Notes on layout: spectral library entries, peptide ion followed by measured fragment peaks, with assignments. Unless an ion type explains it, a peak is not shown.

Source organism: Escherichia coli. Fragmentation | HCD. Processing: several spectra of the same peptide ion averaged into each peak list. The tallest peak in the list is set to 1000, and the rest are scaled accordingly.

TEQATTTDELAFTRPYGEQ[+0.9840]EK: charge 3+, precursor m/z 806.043
101.071 / 458 imm. Q;
102.055 / 154 imm. E;
120.081 / 139 imm. F;
129.102 / 269 y1-H2O;
130.087 / 241 y1-NH3;
136.076 / 214 imm. Y;
147.113 / 296 y1;
155.082 / 190 int. AT-H2O;
172.108 / 148 int. QA-CO;
173.092 / 98 int. AT;
200.103 / 168 int. QA;
203.103 / 1000 y3(2+);
213.087 / 122 b2-H2O;
217.082 / 148 int. TD;
231.098 / 565 b2;
240.098 / 122 int. EQ-H2O;
245.077 / 133 int. DE;
258.108 / 86 int. EQ;
258.145 / 278 y2-H2O;
276.155 / 151 y2;
341.147 / 80 b3-H2O;
346.124 / 158 int. TDE;
359.157 / 234 b3;
387.189 / 88 y3-H2O;
419.179 / 78 int. TTTD;
430.194 / 76 b4;
720.370 / 96 y12(2+);
842.403 / 82 y14(2+);
851.387 / 153 y7;
892.922 / 108 y15(2+);
943.453 / 84 y16(2+);
1007.490 / 83 y8;
1108.530 / 170 y9;
1255.603 / 243 y10;
1326.639 / 353 y11;
1439.721 / 162 y12;
1683.798 / 102 y14;
1784.863 / 77 y15
How sure: 99%

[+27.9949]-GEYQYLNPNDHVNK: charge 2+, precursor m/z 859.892
129.103 / 274 y1-H2O;
130.087 / 63 y1-NH3;
136.076 / 1000 imm. Y;
147.113 / 99 y1;
212.104 / 66 int. NP;
261.157 / 107 y2;
292.130 / 353 int. YQ;
350.135 / 191 a3;
360.226 / 55 y3;
378.130 / 494 b3;
464.190 / 121 int. PNDH;
488.175 / 56 b4-H2O;
497.283 / 187 y4;
506.189 / 255 b4;
563.260 / 119 int. PNDHV;
612.311 / 53 y5;
669.250 / 150 b5;
677.300 / 120 int. PNDHVN;
678.294 / 53 int. PNDHVN isotope;
805.398 / 67 y7-H2O;
806.386 / 83 y7-NH3;
823.407 / 448 y7;
920.427 / 81 y8-NH3;
937.451 / 230 y8;
1033.504 / 61 y9-NH3;
1050.535 / 165 y9;
1213.595 / 125 y10
How sure: 99%

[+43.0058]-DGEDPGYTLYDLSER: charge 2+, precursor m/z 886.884
102.055 / 120 imm. E;
127.087 / 75 int. PG-CO;
131.045 / 56 a1;
136.076 / 267 imm. Y;
155.081 / 315 int. PG;
159.040 / 143 b1;
159.077 / 89 int. GE-CO;
175.119 / 393 y1;
185.092 / 59 int. DP-CO;
187.071 / 268 int. GE;
187.144 / 149 int. TL-CO;
197.128 / 49 int. TL-H2O;
201.124 / 65 int. LS;
213.086 / 94 int. DP;
215.139 / 103 int. TL;
216.061 / 91 b2;
245.076 / 92 int. ED;
270.108 / 159 int. DPG;
284.088 / 174 int. GED-H2O;
302.098 / 467 int. GED;
304.162 / 79 y2;
318.145 / 209 int. PGY;
327.094 / 135 b3-H2O;
391.194 / 268 y3;
419.192 / 117 int. PGYT;
433.174 / 49 int. DPGY;
442.120 / 70 b4-H2O;
460.133 / 55 b4;
504.278 / 498 y4;
532.278 / 67 int. PGYTL;
619.306 / 414 y5;
648.317 / 170 y11-H2O(2+);
657.322 / 440 y11(2+);
782.366 / 642 y6;
895.451 / 527 y7;
978.485 / 51 y8-H2O;
996.499 / 1000 y8;
1159.563 / 280 y9;
1216.581 / 336 y10;
1313.638 / 802 y11;
1428.663 / 74 y12
How sure: 99%

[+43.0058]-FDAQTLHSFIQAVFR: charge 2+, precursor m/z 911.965
101.071 / 46 imm. Q;
110.071 / 123 imm. H;
120.081 / 183 imm. F;
163.087 / 120 a1;
175.119 / 190 y1;
187.071 / 36 int. DA;
191.082 / 165 b1;
200.103 / 67 int. AQ;
212.103 / 104 int. QT-H2O;
225.098 / 39 int. HS;
230.113 / 44 int. QT;
283.140 / 77 int. AQT-H2O;
301.150 / 51 int. AQT;
305.159 / 38 y2-NH3;
306.108 / 451 b2;
315.129 / 81 int. DAQ;
322.187 / 121 y2;
349.151 / 66 a3;
377.146 / 391 b3;
416.176 / 42 int. DAQT;
421.258 / 57 y3;
492.293 / 126 y4;
543.795 / 80 y9-H2O(2+);
552.800 / 215 y9(2+);
588.240 / 297 b5-H2O;
589.235 / 71 b5-H2O isotope;
606.251 / 198 b5;
609.341 / 37 y10(2+);
620.352 / 178 y5;
650.860 / 35 y11-H2O(2+);
659.868 / 68 y11(2+);
701.324 / 72 b6-H2O;
715.384 / 94 y12-NH3(2+);
723.894 / 42 y12(2+);
733.435 / 169 y6;
750.908 / 33 y13-NH3(2+);
759.415 / 227 y13(2+);
816.925 / 62 y14(2+);
817.429 / 87 y14(2+) isotope;
856.392 / 83 b7;
880.502 / 270 y7;
902.955 / 82 precursor-H2O(2+);
903.459 / 190 precursor-NH3(2+);
967.536 / 831 y8;
1087.570 / 51 y9-NH3;
1104.594 / 1000 y9;
1217.678 / 314 y10;
1318.725 / 296 y11;
1446.783 / 64 y12
How sure: 99%